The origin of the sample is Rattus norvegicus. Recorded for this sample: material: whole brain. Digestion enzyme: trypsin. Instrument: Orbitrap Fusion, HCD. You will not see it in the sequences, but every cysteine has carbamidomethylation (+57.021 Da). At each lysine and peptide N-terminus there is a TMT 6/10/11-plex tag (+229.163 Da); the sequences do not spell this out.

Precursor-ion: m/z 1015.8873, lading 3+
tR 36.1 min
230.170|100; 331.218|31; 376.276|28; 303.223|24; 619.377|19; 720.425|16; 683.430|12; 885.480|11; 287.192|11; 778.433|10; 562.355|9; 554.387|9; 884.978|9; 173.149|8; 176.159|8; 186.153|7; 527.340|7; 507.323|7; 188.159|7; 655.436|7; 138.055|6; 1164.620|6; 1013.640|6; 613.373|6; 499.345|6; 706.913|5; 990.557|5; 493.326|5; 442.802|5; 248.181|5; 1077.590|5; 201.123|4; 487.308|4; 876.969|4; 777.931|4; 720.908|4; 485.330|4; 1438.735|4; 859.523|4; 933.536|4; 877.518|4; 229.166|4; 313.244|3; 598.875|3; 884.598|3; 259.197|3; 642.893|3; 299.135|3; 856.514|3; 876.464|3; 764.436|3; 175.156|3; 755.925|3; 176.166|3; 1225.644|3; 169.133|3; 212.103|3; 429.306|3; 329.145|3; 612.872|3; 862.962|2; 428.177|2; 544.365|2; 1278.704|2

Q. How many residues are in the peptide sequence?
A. Peptide length = 23 residues.

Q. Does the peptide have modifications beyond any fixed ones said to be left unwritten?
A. No modifications to list.

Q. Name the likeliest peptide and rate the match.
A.
1) TPVKEPNSENVDISSGGGVTGWK: 0.99

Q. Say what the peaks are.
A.
- internal-IS, 201.12
- internal-PN, 212.10
- whole tag, 230.17
- internal-PNS, 299.14
- a1, 303.22
- internal-NVD, 329.15
- b1, 331.22
- y1, 376.28
- internal-EPNS, 428.18
- b4^2, 442.80
- internal-KE, 487.31
- a3, 499.35
- b5^2, 507.32
- b3, 527.34
- internal-PVK, 554.39
- y2, 562.36
- b7^2, 612.87
- y3, 619.38
- internal-PVKE, 683.43
- y4, 720.43
- b9^2, 720.91
- b10^2, 777.93
- b12-NH3^2, 876.46
- b12-NH3^2 M+1, 876.97
- b4, 884.60
- b12^2, 884.98
- b12^2 M+1, 885.48
- y7, 933.54
- y8, 990.56
- b5, 1013.64
- y9, 1077.59
- y10, 1164.62

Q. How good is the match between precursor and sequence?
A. The calculated m/z equals 1015.8868; accordingly, the error equals +0.4 ppm.

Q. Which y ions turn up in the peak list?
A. y1, y2, y3, y4, y7, y8, y9 and y10.